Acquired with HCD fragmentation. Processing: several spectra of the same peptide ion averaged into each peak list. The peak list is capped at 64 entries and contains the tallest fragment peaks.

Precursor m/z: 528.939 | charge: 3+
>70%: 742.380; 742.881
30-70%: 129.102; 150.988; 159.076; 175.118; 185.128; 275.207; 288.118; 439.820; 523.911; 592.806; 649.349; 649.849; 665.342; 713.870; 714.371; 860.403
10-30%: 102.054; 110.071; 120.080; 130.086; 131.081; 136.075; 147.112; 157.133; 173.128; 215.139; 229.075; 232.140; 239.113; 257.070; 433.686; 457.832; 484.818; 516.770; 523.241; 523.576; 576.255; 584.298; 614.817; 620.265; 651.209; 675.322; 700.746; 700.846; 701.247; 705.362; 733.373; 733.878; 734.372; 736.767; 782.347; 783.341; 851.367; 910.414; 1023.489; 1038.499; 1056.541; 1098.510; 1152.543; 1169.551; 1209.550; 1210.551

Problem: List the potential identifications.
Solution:
* TGEIQFSREFDKK (0.99)

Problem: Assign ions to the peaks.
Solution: 102.054 -> immonium E, 120.080 -> immonium F, 129.102 -> y1-H2O, 130.086 -> y1-NH3, 131.081 -> a2, 147.112 -> y1, 159.076 -> b2, 275.207 -> y2, 288.118 -> b3, 584.298 -> y9-NH3 2+, 592.806 -> y9 2+, 649.349 -> y10 2+, 649.849 -> y10 2+ M+1, 705.362 -> y11-NH3 2+, 713.870 -> y11 2+, 733.373 -> y12-H2O 2+, 733.878 -> y12-H2O 2+ M+1, 734.372 -> y12-H2O 2+ M+2, 742.380 -> y12 2+, 742.881 -> y12 2+ M+1, 1056.541 -> y8

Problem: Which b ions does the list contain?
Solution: b2 and b3.